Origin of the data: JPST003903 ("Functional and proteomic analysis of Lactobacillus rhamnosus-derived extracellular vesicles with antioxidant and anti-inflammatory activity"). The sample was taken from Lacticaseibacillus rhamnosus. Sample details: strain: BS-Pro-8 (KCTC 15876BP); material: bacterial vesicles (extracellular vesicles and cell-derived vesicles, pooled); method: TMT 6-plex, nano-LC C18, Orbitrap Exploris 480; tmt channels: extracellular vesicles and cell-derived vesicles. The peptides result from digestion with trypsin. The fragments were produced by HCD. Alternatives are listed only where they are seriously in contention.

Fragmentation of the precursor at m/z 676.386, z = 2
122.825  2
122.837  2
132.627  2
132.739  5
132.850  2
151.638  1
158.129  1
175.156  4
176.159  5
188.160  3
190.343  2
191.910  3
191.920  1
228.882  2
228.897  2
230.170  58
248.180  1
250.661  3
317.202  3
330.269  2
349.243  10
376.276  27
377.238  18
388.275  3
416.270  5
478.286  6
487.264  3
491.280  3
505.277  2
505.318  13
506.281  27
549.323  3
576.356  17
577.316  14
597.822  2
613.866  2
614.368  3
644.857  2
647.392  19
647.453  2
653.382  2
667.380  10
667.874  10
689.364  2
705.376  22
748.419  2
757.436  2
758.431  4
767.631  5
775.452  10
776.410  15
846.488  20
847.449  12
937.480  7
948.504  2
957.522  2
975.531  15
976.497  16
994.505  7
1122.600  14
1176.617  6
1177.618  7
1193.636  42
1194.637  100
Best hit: [TMT6plex]-FEAQAAEK[TMT6plex]
Reliability: 0.99
Molecular formula: C55[13C]8H100N12[15N]2O18; Bonds covered: 7 of 7; Observed mass: 1350.757 Da; Residues whose order the peaks leave open: none
Assigned peaks: 376.276 y1 | 505.318 y2 | 576.356 y3 | 647.392 y4 | 775.452 y5 | 846.488 y6 | 975.531 y7 | 377.238 b1 | 506.281 b2 | 577.316 b3 | 705.376 b4 | 776.410 b5 | 847.449 b6 | 976.497 b7 | 757.436 y5-H2O | 758.431 y5-NH3 | 957.522 y7-H2O | 349.243 a1 | 478.286 a2 | 549.323 a3 | 748.419 a5 | 948.504 a7 | 667.380 precursor-H2O++ | 667.874 precursor-NH3++ | 230.170 intact tag